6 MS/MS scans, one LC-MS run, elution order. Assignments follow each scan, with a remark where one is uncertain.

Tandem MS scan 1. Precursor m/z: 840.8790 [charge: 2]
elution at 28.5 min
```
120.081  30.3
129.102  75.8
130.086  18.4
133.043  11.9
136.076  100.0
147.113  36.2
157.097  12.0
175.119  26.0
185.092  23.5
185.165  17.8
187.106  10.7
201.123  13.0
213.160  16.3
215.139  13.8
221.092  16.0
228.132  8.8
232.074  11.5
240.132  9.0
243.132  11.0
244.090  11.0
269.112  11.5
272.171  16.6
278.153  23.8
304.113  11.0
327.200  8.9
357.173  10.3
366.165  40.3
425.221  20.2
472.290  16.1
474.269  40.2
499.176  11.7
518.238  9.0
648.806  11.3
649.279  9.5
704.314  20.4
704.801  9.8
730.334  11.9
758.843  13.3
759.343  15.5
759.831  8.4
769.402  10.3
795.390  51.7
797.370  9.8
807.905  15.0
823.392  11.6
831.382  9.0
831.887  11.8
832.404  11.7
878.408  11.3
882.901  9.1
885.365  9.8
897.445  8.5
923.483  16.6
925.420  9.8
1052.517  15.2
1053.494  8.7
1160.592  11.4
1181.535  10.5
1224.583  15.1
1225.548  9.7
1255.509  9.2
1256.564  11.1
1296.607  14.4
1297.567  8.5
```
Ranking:
- YGYDEEKPC(cam)IFMK via the M+1 peak (0.99)
Matched peaks:
```
120.081  30.3 [F immonium]
129.102  75.8 [y1-H2O]
130.086  18.4 [y1-NH3]
133.043  11.9 [C(cam) immonium]
136.076  100.0 [Y immonium]
147.113  36.2 [y1]
157.097  12.0 [none]
175.119  26.0 [none]
185.092  23.5 [none]
185.165  17.8 [none]
187.106  10.7 [none]
201.123  13.0 [none]
213.160  16.3 [none]
215.139  13.8 [none]
221.092  16.0 [b2]
228.132  8.8 [none]
232.074  11.5 [none]
240.132  9.0 [none]
243.132  11.0 [none]
244.090  11.0 [none]
269.112  11.5 [none]
272.171  16.6 [none]
278.153  23.8 [y2]
304.113  11.0 [none]
327.200  8.9 [none]
357.173  10.3 [none]
366.165  40.3 [none]
425.221  20.2 [y3]
472.290  16.1 [none]
474.269  40.2 [none]
499.176  11.7 [b4]
518.238  9.0 [none]
648.806  11.3 [y10 2+]
649.279  9.5 [int. PC(cam)IFM]
704.314  20.4 [none]
704.801  9.8 [none]
730.334  11.9 [y11 2+]
758.843  13.3 [y12 2+]
759.343  15.5 [y12 2+ M+1]
759.831  8.4 [none]
769.402  10.3 [none]
795.390  51.7 [y6]
797.370  9.8 [none]
807.905  15.0 [none]
823.392  11.6 [none]
831.382  9.0 [none]
831.887  11.8 [none]
832.404  11.7 [none]
878.408  11.3 [none]
882.901  9.1 [none]
885.365  9.8 [b7]
897.445  8.5 [none]
923.483  16.6 [y7]
925.420  9.8 [none]
1052.517  15.2 [y8]
1053.494  8.7 [none]
1160.592  11.4 [none]
1181.535  10.5 [none]
1224.583  15.1 [none]
1225.548  9.7 [none]
1255.509  9.2 [none]
1256.564  11.1 [none]
1296.607  14.4 [y10]
1297.567  8.5 [none]
```

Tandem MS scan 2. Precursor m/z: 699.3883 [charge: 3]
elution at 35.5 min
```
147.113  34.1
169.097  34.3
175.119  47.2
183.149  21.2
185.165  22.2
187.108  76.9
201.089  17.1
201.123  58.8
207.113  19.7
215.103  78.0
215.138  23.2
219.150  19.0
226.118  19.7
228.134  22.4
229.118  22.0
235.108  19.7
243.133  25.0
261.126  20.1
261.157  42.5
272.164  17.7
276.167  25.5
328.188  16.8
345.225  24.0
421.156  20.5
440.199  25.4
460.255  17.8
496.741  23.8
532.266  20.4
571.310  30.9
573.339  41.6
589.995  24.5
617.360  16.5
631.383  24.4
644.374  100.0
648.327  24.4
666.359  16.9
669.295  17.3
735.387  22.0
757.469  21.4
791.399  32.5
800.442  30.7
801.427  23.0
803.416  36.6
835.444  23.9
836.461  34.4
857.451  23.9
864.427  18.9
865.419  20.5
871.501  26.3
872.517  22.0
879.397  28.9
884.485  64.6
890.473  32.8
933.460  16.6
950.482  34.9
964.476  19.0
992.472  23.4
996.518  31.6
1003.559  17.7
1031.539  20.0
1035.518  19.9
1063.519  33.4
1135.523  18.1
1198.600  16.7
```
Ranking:
- DVLPALENNKEQISGLINK via the M+1 peak (0.85)
- none of these (0.15)
Matched peaks:
```
147.113  34.1 [y1]
169.097  34.3 [none]
175.119  47.2 [none]
183.149  21.2 [none]
185.165  22.2 [none]
187.108  76.9 [a2]
201.089  17.1 [none]
201.123  58.8 [none]
207.113  19.7 [none]
215.103  78.0 [b2]
215.138  23.2 [none]
219.150  19.0 [none]
226.118  19.7 [none]
228.134  22.4 [none]
229.118  22.0 [none]
235.108  19.7 [none]
243.133  25.0 [none]
261.126  20.1 [none]
261.157  42.5 [y2]
272.164  17.7 [none]
276.167  25.5 [none]
328.188  16.8 [b3]
345.225  24.0 [none]
421.156  20.5 [none]
440.199  25.4 [none]
460.255  17.8 [none]
496.741  23.8 [none]
532.266  20.4 [none]
571.310  30.9 [none]
573.339  41.6 [none]
589.995  24.5 [y16 3+]
617.360  16.5 [none]
631.383  24.4 [y6]
644.374  100.0 [none]
648.327  24.4 [none]
666.359  16.9 [none]
669.295  17.3 [none]
735.387  22.0 [y13-NH3 2+]
757.469  21.4 [none]
791.399  32.5 [none]
800.442  30.7 [y14 2+]
801.427  23.0 [none]
803.416  36.6 [none]
835.444  23.9 [none]
836.461  34.4 [none]
857.451  23.9 [none]
864.427  18.9 [none]
865.419  20.5 [none]
871.501  26.3 [none]
872.517  22.0 [y8]
879.397  28.9 [none]
884.485  64.6 [y16 2+]
890.473  32.8 [none]
933.460  16.6 [none]
950.482  34.9 [none]
964.476  19.0 [none]
992.472  23.4 [none]
996.518  31.6 [none]
1003.559  17.7 [none]
1031.539  20.0 [none]
1035.518  19.9 [none]
1063.519  33.4 [none]
1135.523  18.1 [none]
1198.600  16.7 [none]
```

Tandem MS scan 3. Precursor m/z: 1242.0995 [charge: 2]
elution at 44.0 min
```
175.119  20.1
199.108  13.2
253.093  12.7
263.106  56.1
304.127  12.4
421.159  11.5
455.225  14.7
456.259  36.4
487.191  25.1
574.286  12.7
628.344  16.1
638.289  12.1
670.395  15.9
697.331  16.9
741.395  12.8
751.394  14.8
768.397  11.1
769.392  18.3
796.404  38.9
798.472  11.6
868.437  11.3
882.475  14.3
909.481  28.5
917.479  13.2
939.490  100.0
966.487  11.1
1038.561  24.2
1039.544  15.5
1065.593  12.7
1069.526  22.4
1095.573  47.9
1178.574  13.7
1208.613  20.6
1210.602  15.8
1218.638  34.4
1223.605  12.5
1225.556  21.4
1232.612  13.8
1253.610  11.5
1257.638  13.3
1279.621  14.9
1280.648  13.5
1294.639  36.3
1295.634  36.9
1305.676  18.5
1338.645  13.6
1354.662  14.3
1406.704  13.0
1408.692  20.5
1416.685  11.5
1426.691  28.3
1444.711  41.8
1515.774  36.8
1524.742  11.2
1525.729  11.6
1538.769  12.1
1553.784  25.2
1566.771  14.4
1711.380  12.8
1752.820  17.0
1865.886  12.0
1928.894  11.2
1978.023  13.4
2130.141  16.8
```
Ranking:
- MKVEELADDLLSEEEYNDLVK via the M+1 peak (0.70)
- none of these (0.30)
Matched peaks:
```
175.119  20.1 [none]
199.108  13.2 [none]
253.093  12.7 [none]
263.106  56.1 [none]
304.127  12.4 [none]
421.159  11.5 [none]
455.225  14.7 [none]
456.259  36.4 [none]
487.191  25.1 [none]
574.286  12.7 [none]
628.344  16.1 [none]
638.289  12.1 [none]
670.395  15.9 [none]
697.331  16.9 [none]
741.395  12.8 [none]
751.394  14.8 [y6]
768.397  11.1 [none]
769.392  18.3 [none]
796.404  38.9 [none]
798.472  11.6 [none]
868.437  11.3 [none]
882.475  14.3 [none]
909.481  28.5 [none]
917.479  13.2 [none]
939.490  100.0 [none]
966.487  11.1 [none]
1038.561  24.2 [none]
1039.544  15.5 [none]
1065.593  12.7 [none]
1069.526  22.4 [none]
1095.573  47.9 [none]
1178.574  13.7 [none]
1208.613  20.6 [none]
1210.602  15.8 [none]
1218.638  34.4 [none]
1223.605  12.5 [none]
1225.556  21.4 [y10]
1232.612  13.8 [precursor-H2O 2+]
1253.610  11.5 [none]
1257.638  13.3 [b11]
1279.621  14.9 [none]
1280.648  13.5 [none]
1294.639  36.3 [none]
1295.634  36.9 [none]
1305.676  18.5 [none]
1338.645  13.6 [y11]
1354.662  14.3 [none]
1406.704  13.0 [none]
1408.692  20.5 [none]
1416.685  11.5 [none]
1426.691  28.3 [none]
1444.711  41.8 [none]
1515.774  36.8 [none]
1524.742  11.2 [none]
1525.729  11.6 [none]
1538.769  12.1 [none]
1553.784  25.2 [none]
1566.771  14.4 [y13]
1711.380  12.8 [none]
1752.820  17.0 [y15]
1865.886  12.0 [y16]
1928.894  11.2 [none]
1978.023  13.4 [none]
2130.141  16.8 [none]
```

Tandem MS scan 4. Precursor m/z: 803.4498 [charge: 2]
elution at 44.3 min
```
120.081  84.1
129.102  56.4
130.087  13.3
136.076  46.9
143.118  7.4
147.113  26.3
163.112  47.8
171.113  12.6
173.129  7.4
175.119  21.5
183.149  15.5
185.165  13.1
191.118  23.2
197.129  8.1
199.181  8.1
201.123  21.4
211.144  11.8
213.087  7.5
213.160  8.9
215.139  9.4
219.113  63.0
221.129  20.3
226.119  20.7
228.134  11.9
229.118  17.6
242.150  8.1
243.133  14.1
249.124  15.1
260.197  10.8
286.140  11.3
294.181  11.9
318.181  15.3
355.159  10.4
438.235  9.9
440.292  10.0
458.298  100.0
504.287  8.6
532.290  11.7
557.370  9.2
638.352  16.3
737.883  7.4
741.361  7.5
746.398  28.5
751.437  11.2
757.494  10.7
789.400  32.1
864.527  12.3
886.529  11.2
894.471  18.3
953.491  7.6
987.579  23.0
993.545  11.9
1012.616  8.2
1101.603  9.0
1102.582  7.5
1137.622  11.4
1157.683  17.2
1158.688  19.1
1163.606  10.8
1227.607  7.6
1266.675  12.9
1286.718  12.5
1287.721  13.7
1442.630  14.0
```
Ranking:
- IPQEC(cam)ILLSIGSFK via the M+1 peak (0.90)
Matched peaks:
```
120.081  84.1 [F immonium]
129.102  56.4 [y1-H2O]
130.087  13.3 [y1-NH3]
136.076  46.9 [none]
143.118  7.4 [none]
147.113  26.3 [y1]
163.112  47.8 [none]
171.113  12.6 [none]
173.129  7.4 [none]
175.119  21.5 [none]
183.149  15.5 [a2]
185.165  13.1 [none]
191.118  23.2 [none]
197.129  8.1 [none]
199.181  8.1 [none]
201.123  21.4 [none]
211.144  11.8 [b2]
213.087  7.5 [none]
213.160  8.9 [none]
215.139  9.4 [none]
219.113  63.0 [none]
221.129  20.3 [none]
226.119  20.7 [none]
228.134  11.9 [none]
229.118  17.6 [none]
242.150  8.1 [none]
243.133  14.1 [none]
249.124  15.1 [none]
260.197  10.8 [none]
286.140  11.3 [none]
294.181  11.9 [y2]
318.181  15.3 [none]
355.159  10.4 [int. PQE]
438.235  9.9 [y4]
440.292  10.0 [none]
458.298  100.0 [none]
504.287  8.6 [none]
532.290  11.7 [none]
557.370  9.2 [none]
638.352  16.3 [y6]
737.883  7.4 [y13-NH3 2+]
741.361  7.5 [b6]
746.398  28.5 [y13 2+]
751.437  11.2 [y7]
757.494  10.7 [none]
789.400  32.1 [none]
864.527  12.3 [y8]
886.529  11.2 [none]
894.471  18.3 [none]
953.491  7.6 [none]
987.579  23.0 [none]
993.545  11.9 [none]
1012.616  8.2 [none]
1101.603  9.0 [none]
1102.582  7.5 [none]
1137.622  11.4 [none]
1157.683  17.2 [none]
1158.688  19.1 [none]
1163.606  10.8 [none]
1227.607  7.6 [none]
1266.675  12.9 [y11]
1286.718  12.5 [none]
1287.721  13.7 [none]
1442.630  14.0 [none]
```

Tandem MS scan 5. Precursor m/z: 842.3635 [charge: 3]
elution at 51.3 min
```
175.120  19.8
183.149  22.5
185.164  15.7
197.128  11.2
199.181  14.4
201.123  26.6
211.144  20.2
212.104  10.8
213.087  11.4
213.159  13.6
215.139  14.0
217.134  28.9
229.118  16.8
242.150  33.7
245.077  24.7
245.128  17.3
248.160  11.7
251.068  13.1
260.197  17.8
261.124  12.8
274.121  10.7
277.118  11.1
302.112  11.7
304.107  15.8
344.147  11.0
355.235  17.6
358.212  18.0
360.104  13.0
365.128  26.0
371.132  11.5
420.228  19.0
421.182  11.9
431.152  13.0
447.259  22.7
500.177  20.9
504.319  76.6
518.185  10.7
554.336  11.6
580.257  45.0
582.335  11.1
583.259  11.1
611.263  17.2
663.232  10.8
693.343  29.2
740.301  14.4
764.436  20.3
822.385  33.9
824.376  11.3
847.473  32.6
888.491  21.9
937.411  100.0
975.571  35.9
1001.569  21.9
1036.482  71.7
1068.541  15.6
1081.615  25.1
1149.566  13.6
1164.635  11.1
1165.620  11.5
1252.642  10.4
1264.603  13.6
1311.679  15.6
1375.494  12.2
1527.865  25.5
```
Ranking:
- GFC(cam)FVEFEDEDIVDELC(cam)C(cam)IK via the M+1 peak (0.75)
- GFC(cam)FVEFEDEDIVDELC(cam)C(cam)LK via the M+1 peak (0.20)
These differ only by I and L, which have the same mass.
Matched peaks (top candidate):
```
175.120  19.8 [none]
183.149  22.5 [none]
185.164  15.7 [none]
197.128  11.2 [none]
199.181  14.4 [none]
201.123  26.6 [none]
211.144  20.2 [none]
212.104  10.8 [none]
213.087  11.4 [none]
213.159  13.6 [none]
215.139  14.0 [none]
217.134  28.9 [none]
229.118  16.8 [none]
242.150  33.7 [none]
245.077  24.7 [none]
245.128  17.3 [none]
248.160  11.7 [none]
251.068  13.1 [none]
260.197  17.8 [y2]
261.124  12.8 [none]
274.121  10.7 [none]
277.118  11.1 [none]
302.112  11.7 [none]
304.107  15.8 [none]
344.147  11.0 [int. VDE]
355.235  17.6 [none]
358.212  18.0 [none]
360.104  13.0 [int. DED]
365.128  26.0 [b3]
371.132  11.5 [none]
420.228  19.0 [y3]
421.182  11.9 [none]
431.152  13.0 [none]
447.259  22.7 [none]
500.177  20.9 [none]
504.319  76.6 [none]
518.185  10.7 [none]
554.336  11.6 [none]
580.257  45.0 [y4]
582.335  11.1 [none]
583.259  11.1 [none]
611.263  17.2 [b5]
663.232  10.8 [none]
693.343  29.2 [y5]
740.301  14.4 [b6]
764.436  20.3 [none]
822.385  33.9 [y6]
824.376  11.3 [none]
847.473  32.6 [none]
888.491  21.9 [none]
937.411  100.0 [y7]
975.571  35.9 [none]
1001.569  21.9 [none]
1036.482  71.7 [y8]
1068.541  15.6 [none]
1081.615  25.1 [none]
1149.566  13.6 [y9]
1164.635  11.1 [none]
1165.620  11.5 [none]
1252.642  10.4 [none]
1264.603  13.6 [none]
1311.679  15.6 [none]
1375.494  12.2 [none]
1527.865  25.5 [none]
```

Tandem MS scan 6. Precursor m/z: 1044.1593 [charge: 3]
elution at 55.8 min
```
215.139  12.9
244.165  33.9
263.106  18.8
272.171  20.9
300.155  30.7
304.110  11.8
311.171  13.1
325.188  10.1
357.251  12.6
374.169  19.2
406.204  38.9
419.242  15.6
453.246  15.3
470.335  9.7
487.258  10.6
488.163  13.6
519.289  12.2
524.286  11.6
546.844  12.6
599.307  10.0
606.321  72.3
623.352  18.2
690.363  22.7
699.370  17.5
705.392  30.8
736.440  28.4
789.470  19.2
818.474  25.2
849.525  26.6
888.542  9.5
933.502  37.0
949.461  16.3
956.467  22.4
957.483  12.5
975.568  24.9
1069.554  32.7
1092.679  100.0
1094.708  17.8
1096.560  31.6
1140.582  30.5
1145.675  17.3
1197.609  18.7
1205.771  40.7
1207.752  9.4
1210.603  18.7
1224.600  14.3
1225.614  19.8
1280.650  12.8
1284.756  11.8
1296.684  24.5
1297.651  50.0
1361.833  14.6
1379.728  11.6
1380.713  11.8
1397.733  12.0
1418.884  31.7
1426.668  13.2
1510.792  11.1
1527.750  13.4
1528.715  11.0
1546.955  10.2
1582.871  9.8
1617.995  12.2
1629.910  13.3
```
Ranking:
- AVEYPEFIFTEFETESNYDLVSISSGR via the M+1 peak (0.99)
Matched peaks:
```
215.139  12.9 [none]
244.165  33.9 [none]
263.106  18.8 [none]
272.171  20.9 [none]
300.155  30.7 [b3]
304.110  11.8 [none]
311.171  13.1 [none]
325.188  10.1 [none]
357.251  12.6 [none]
374.169  19.2 [int. PEF]
406.204  38.9 [y4]
419.242  15.6 [none]
453.246  15.3 [none]
470.335  9.7 [none]
487.258  10.6 [int. PEFI]
488.163  13.6 [none]
519.289  12.2 [y5]
524.286  11.6 [none]
546.844  12.6 [none]
599.307  10.0 [none]
606.321  72.3 [y6]
623.352  18.2 [none]
690.363  22.7 [none]
699.370  17.5 [none]
705.392  30.8 [y7]
736.440  28.4 [none]
789.470  19.2 [none]
818.474  25.2 [y8]
849.525  26.6 [none]
888.542  9.5 [none]
933.502  37.0 [y9]
949.461  16.3 [b8]
956.467  22.4 [none]
957.483  12.5 [none]
975.568  24.9 [none]
1069.554  32.7 [none]
1092.679  100.0 [none]
1094.708  17.8 [none]
1096.560  31.6 [y10]
1140.582  30.5 [none]
1145.675  17.3 [none]
1197.609  18.7 [none]
1205.771  40.7 [none]
1207.752  9.4 [none]
1210.603  18.7 [y11]
1224.600  14.3 [none]
1225.614  19.8 [none]
1280.650  12.8 [none]
1284.756  11.8 [none]
1296.684  24.5 [none]
1297.651  50.0 [y12]
1361.833  14.6 [none]
1379.728  11.6 [none]
1380.713  11.8 [none]
1397.733  12.0 [none]
1418.884  31.7 [none]
1426.668  13.2 [y13]
1510.792  11.1 [none]
1527.750  13.4 [y14]
1528.715  11.0 [none]
1546.955  10.2 [none]
1582.871  9.8 [none]
1617.995  12.2 [none]
1629.910  13.3 [none]
```

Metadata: The biological material was derived from Pocillopora acuta. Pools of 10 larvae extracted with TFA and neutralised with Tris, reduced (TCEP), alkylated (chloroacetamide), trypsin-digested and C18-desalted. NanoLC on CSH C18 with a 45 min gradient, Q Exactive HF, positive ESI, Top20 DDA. Sample details: material: whole larvae (pool of 10); time: stage 4 settler. Proteins were cut into peptides with trypsin. Note that the data were acquired on Q Exactive HF with HCD fragmentation.